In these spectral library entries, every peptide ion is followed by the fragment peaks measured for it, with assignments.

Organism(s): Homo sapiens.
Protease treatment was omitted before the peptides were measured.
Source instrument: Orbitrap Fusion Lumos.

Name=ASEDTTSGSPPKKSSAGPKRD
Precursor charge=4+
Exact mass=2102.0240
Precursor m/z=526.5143
1) peak_mz: 1498.793, intensity: 1000, ann: y15
2) peak_mz: 1599.837, intensity: 887, ann: y16
3) peak_mz: 1815.909, intensity: 878, ann: y18
4) peak_mz: 1267.708, intensity: 664, ann: y12
5) peak_mz: 1944.956, intensity: 568, ann: y19
6) peak_mz: 1926.946, intensity: 521, ann: y19-H2O
7) peak_mz: 1411.762, intensity: 520, ann: y14
8) peak_mz: 1700.887, intensity: 505, ann: y17
9) peak_mz: 2031.979, intensity: 303, ann: y20
10) peak_mz: 1797.904, intensity: 168, ann: y18-H2O
11) peak_mz: 1890.925, intensity: 129
12) peak_mz: 2067.007, intensity: 110
13) peak_mz: 159.076, intensity: 109, ann: b2
14) peak_mz: 1463.898, intensity: 87
15) peak_mz: 1170.658, intensity: 84, ann: y11
16) peak_mz: 131.081, intensity: 82, ann: a2
17) peak_mz: 217.081, intensity: 67, ann: SE internal
18) peak_mz: 189.087, intensity: 59, ann: TS internal
19) peak_mz: 637.319, intensity: 55
20) peak_mz: 1780.891, intensity: 48
21) peak_mz: 561.966, intensity: 48
22) peak_mz: 199.071, intensity: 41, ann: SE-H2O internal
23) peak_mz: 672.331, intensity: 40
24) peak_mz: 270.109, intensity: 40, ann: b3-H2O
25) peak_mz: 681.662, intensity: 34
26) peak_mz: 636.984, intensity: 31
27) peak_mz: 528.284, intensity: 29
28) peak_mz: 141.065, intensity: 29, ann: b2-H2O
29) peak_mz: 850.441, intensity: 28
30) peak_mz: 642.987, intensity: 26
31) peak_mz: 1554.861, intensity: 25
32) peak_mz: 411.151, intensity: 24
33) peak_mz: 1633.476, intensity: 24
34) peak_mz: 113.071, intensity: 24
35) peak_mz: 677.879, intensity: 24, ann: y13^2+
36) peak_mz: 332.108, intensity: 23, ann: SED internal
37) peak_mz: 448.850, intensity: 23
38) peak_mz: 149.053, intensity: 23
39) peak_mz: 697.379, intensity: 23, ann: y14-H2O^2+
40) peak_mz: 1911.984, intensity: 23
41) peak_mz: 478.492, intensity: 22
42) peak_mz: 482.634, intensity: 22
43) peak_mz: 572.312, intensity: 22, ann: y5
44) peak_mz: 227.066, intensity: 22
45) peak_mz: 1853.515, intensity: 22
46) peak_mz: 482.743, intensity: 22
47) peak_mz: 1705.039, intensity: 21
48) peak_mz: 1260.618, intensity: 21
49) peak_mz: 1634.680, intensity: 21
50) peak_mz: 149.038, intensity: 21
51) peak_mz: 1826.444, intensity: 21
52) peak_mz: 488.301, intensity: 21
53) peak_mz: 1544.430, intensity: 21
54) peak_mz: 500.000, intensity: 21
55) peak_mz: 448.908, intensity: 20
56) peak_mz: 1667.182, intensity: 20
57) peak_mz: 981.035, intensity: 20
58) peak_mz: 1647.989, intensity: 19
59) peak_mz: 801.937, intensity: 19
60) peak_mz: 1307.749, intensity: 19
61) peak_mz: 403.144, intensity: 19, ann: b4
62) peak_mz: 466.983, intensity: 19
63) peak_mz: 926.688, intensity: 18
64) peak_mz: 388.906, intensity: 18
ID confidence: secure

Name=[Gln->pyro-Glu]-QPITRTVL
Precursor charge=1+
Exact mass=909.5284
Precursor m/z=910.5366
1) peak_mz: 797.450, intensity: 1000
2) peak_mz: 866.506, intensity: 491
3) peak_mz: 645.334, intensity: 342
4) peak_mz: 663.345, intensity: 316, ann: b6-NH3
5) peak_mz: 579.325, intensity: 255, ann: b5
6) peak_mz: 241.129, intensity: 220
7) peak_mz: 892.525, intensity: 200, ann: parent-H2O
8) peak_mz: 129.102, intensity: 198
9) peak_mz: 779.438, intensity: 148, ann: b7
10) peak_mz: 423.221, intensity: 144, ann: b4
11) peak_mz: 751.445, intensity: 143, ann: a7
12) peak_mz: 324.166, intensity: 133
13) peak_mz: 562.297, intensity: 115, ann: b5-NH3
14) peak_mz: 294.180, intensity: 114, ann: a3
15) peak_mz: 619.318, intensity: 102
16) peak_mz: 680.371, intensity: 100, ann: b6
17) peak_mz: 652.375, intensity: 100, ann: a6
18) peak_mz: 405.212, intensity: 81, ann: b4-H2O
19) peak_mz: 471.291, intensity: 75, ann: y4-NH3
20) peak_mz: 342.175, intensity: 75
21) peak_mz: 209.091, intensity: 69, ann: b2
22) peak_mz: 136.075, intensity: 66
23) peak_mz: 753.421, intensity: 64
24) peak_mz: 597.337, intensity: 63
25) peak_mz: 216.133, intensity: 62
26) peak_mz: 744.403, intensity: 61
27) peak_mz: 638.352, intensity: 60
28) peak_mz: 551.332, intensity: 57, ann: a5
29) peak_mz: 187.144, intensity: 57
30) peak_mz: 181.097, intensity: 56, ann: a2
31) peak_mz: 138.055, intensity: 53
32) peak_mz: 702.451, intensity: 51, ann: y6
33) peak_mz: 110.071, intensity: 50
34) peak_mz: 638.687, intensity: 50
35) peak_mz: 354.212, intensity: 48
36) peak_mz: 716.403, intensity: 48
37) peak_mz: 178.145, intensity: 45
38) peak_mz: 197.128, intensity: 43
39) peak_mz: 884.221, intensity: 43
40) peak_mz: 864.518, intensity: 42
41) peak_mz: 875.134, intensity: 41
42) peak_mz: 662.358, intensity: 40, ann: b6-H2O
43) peak_mz: 322.175, intensity: 40, ann: b3
44) peak_mz: 488.320, intensity: 40, ann: y4
45) peak_mz: 201.123, intensity: 39
46) peak_mz: 627.321, intensity: 39
47) peak_mz: 215.138, intensity: 39
48) peak_mz: 870.138, intensity: 39
49) peak_mz: 670.199, intensity: 39
50) peak_mz: 644.940, intensity: 38
51) peak_mz: 589.364, intensity: 38, ann: y5
52) peak_mz: 783.856, intensity: 38
53) peak_mz: 595.152, intensity: 38
54) peak_mz: 574.207, intensity: 37
55) peak_mz: 223.119, intensity: 37
56) peak_mz: 491.007, intensity: 35
57) peak_mz: 437.248, intensity: 35
58) peak_mz: 586.706, intensity: 35
59) peak_mz: 120.080, intensity: 34
60) peak_mz: 529.377, intensity: 33
61) peak_mz: 115.086, intensity: 33
62) peak_mz: 486.510, intensity: 33
63) peak_mz: 395.229, intensity: 32, ann: a4
64) peak_mz: 401.354, intensity: 32
ID confidence: secure

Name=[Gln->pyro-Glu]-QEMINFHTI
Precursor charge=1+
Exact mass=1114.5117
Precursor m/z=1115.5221
1) peak_mz: 352.197, intensity: 1000, ann: y3-H2O
2) peak_mz: 110.071, intensity: 962, ann: H immonium
3) peak_mz: 746.317, intensity: 928, ann: b6
4) peak_mz: 485.206, intensity: 924, ann: b4
5) peak_mz: 372.121, intensity: 808, ann: b3
6) peak_mz: 457.210, intensity: 663, ann: a4
7) peak_mz: 370.207, intensity: 573, ann: y3
8) peak_mz: 239.113, intensity: 506, ann: HT internal
9) peak_mz: 285.134, intensity: 485, ann: FH internal
10) peak_mz: 599.248, intensity: 449, ann: b5
11) peak_mz: 883.374, intensity: 396, ann: b7
12) peak_mz: 855.384, intensity: 359, ann: a7
13) peak_mz: 359.174, intensity: 310, ann: MIN internal
14) peak_mz: 228.134, intensity: 299, ann: IN internal
15) peak_mz: 838.354, intensity: 259
16) peak_mz: 1097.507, intensity: 253, ann: parent-H2O
17) peak_mz: 499.264, intensity: 214, ann: y4-H2O
18) peak_mz: 554.226, intensity: 196
19) peak_mz: 399.176, intensity: 186, ann: NFH internal
20) peak_mz: 257.139, intensity: 173, ann: FH-CO internal
21) peak_mz: 1051.501, intensity: 155
22) peak_mz: 386.182, intensity: 146, ann: FHT internal
23) peak_mz: 381.165, intensity: 143
24) peak_mz: 984.420, intensity: 143, ann: b8
25) peak_mz: 178.143, intensity: 129
26) peak_mz: 613.309, intensity: 119, ann: y5-H2O
27) peak_mz: 631.318, intensity: 119, ann: y5
28) peak_mz: 1080.483, intensity: 114
29) peak_mz: 1063.246, intensity: 106
30) peak_mz: 596.279, intensity: 105
31) peak_mz: 940.410, intensity: 104
32) peak_mz: 938.420, intensity: 98
33) peak_mz: 195.087, intensity: 96
34) peak_mz: 354.156, intensity: 96
35) peak_mz: 1107.151, intensity: 95
36) peak_mz: 129.102, intensity: 93
37) peak_mz: 217.136, intensity: 91
38) peak_mz: 993.843, intensity: 91
39) peak_mz: 1112.396, intensity: 90
40) peak_mz: 932.818, intensity: 89
41) peak_mz: 136.075, intensity: 88
42) peak_mz: 1021.978, intensity: 86
43) peak_mz: 1001.889, intensity: 85
44) peak_mz: 866.357, intensity: 82
45) peak_mz: 713.149, intensity: 79
46) peak_mz: 803.168, intensity: 78
47) peak_mz: 344.127, intensity: 77, ann: a3
48) peak_mz: 484.267, intensity: 77
49) peak_mz: 104.052, intensity: 77, ann: M immonium
50) peak_mz: 178.152, intensity: 75
51) peak_mz: 314.153, intensity: 75
52) peak_mz: 517.273, intensity: 74, ann: y4
53) peak_mz: 598.951, intensity: 74
54) peak_mz: 531.927, intensity: 72
55) peak_mz: 474.352, intensity: 72
56) peak_mz: 368.170, intensity: 69, ann: FHT-H2O internal
57) peak_mz: 372.261, intensity: 68
58) peak_mz: 474.433, intensity: 67
59) peak_mz: 233.149, intensity: 67, ann: y2
60) peak_mz: 178.127, intensity: 65
61) peak_mz: 303.100, intensity: 65
62) peak_mz: 365.121, intensity: 64
63) peak_mz: 268.108, intensity: 62
64) peak_mz: 371.185, intensity: 62
ID confidence: secure

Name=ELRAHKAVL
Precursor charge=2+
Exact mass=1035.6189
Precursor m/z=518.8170
1) peak_mz: 1036.623, intensity: 1000, ann: parent
2) peak_mz: 905.528, intensity: 432, ann: b8
3) peak_mz: 806.461, intensity: 400, ann: b7
4) peak_mz: 735.424, intensity: 196, ann: b6
5) peak_mz: 788.454, intensity: 141, ann: b7-H2O
6) peak_mz: 877.534, intensity: 131, ann: a8
7) peak_mz: 1018.612, intensity: 124
8) peak_mz: 887.517, intensity: 78, ann: b8-H2O
9) peak_mz: 607.329, intensity: 58, ann: b5
10) peak_mz: 907.582, intensity: 49, ann: y8
11) peak_mz: 923.538, intensity: 47
12) peak_mz: 231.170, intensity: 37, ann: y2
13) peak_mz: 990.616, intensity: 29
14) peak_mz: 624.355, intensity: 27
15) peak_mz: 299.061, intensity: 26
16) peak_mz: 717.412, intensity: 24, ann: b6-H2O
17) peak_mz: 859.524, intensity: 19
18) peak_mz: 1037.493, intensity: 18
19) peak_mz: 776.485, intensity: 16
20) peak_mz: 171.112, intensity: 15, ann: AV internal
21) peak_mz: 1017.478, intensity: 14
22) peak_mz: 143.118, intensity: 12, ann: AV-CO internal
23) peak_mz: 430.301, intensity: 12, ann: y4
24) peak_mz: 415.036, intensity: 11
25) peak_mz: 129.102, intensity: 11
ID confidence: secure